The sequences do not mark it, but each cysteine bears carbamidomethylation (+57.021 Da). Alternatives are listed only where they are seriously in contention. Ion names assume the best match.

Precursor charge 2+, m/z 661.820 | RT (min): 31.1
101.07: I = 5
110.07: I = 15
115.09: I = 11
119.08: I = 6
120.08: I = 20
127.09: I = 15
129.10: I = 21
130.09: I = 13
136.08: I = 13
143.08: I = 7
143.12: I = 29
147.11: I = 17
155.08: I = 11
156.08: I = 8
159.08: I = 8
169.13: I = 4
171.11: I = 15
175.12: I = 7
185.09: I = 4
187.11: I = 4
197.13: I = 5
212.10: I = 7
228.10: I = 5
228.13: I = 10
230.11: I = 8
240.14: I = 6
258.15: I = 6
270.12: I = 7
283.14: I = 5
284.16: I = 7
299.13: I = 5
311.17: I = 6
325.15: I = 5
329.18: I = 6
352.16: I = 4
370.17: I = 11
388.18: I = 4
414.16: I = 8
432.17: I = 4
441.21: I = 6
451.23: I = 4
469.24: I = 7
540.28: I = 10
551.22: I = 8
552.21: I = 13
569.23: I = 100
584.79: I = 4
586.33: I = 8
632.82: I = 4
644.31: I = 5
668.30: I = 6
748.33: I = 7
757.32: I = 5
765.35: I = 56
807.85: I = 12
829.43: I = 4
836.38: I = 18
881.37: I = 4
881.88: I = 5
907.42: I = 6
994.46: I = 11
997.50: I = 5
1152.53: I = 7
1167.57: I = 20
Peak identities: y1 (156.08), y2 (270.12), y5 (569.23), y6 (668.30), y7 (765.35), y8 (836.38), y9 (907.42), y10 (994.46), y12 (1152.53), b2 (171.11), b3 (228.13), b4 (329.18), b13 (1167.57), y5-18 (551.22), y5-17 (552.21), y7-17 (748.33), b4-18 (311.17), b6-18 (469.24), b7-18 (540.28), a2 (143.12), AA-28 internal (115.09), AA internal (143.08), GT internal (159.08), PV-28 internal (169.13), PS internal (185.09), PV internal (197.13), SAA-18 internal (212.10), SAA internal (230.11), AAP internal (240.14), VGT internal (258.15), PSDN internal (414.16), immonium H (110.07)
Candidate: AVGTSAAPVPSDNH
Reliability: high, 99%
PTMs: none
Elemental formula: C55H87N17O21
Monoisotopic mass: 1321.6262 Da
Share of listed intensity explained: 64%
Backbone bonds with an ion: 10 of 13
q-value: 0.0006
Source protein: Apolipoprotein E (APOE, P02649)
Termini: one end was not made by the enzyme
Residues whose order the peaks leave open: A1-V2, P10-D12

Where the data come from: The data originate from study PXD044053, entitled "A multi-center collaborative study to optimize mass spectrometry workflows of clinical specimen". Origin (species): Homo sapiens. The peptides result from digestion with trypsin. Fragmentation used: HCD.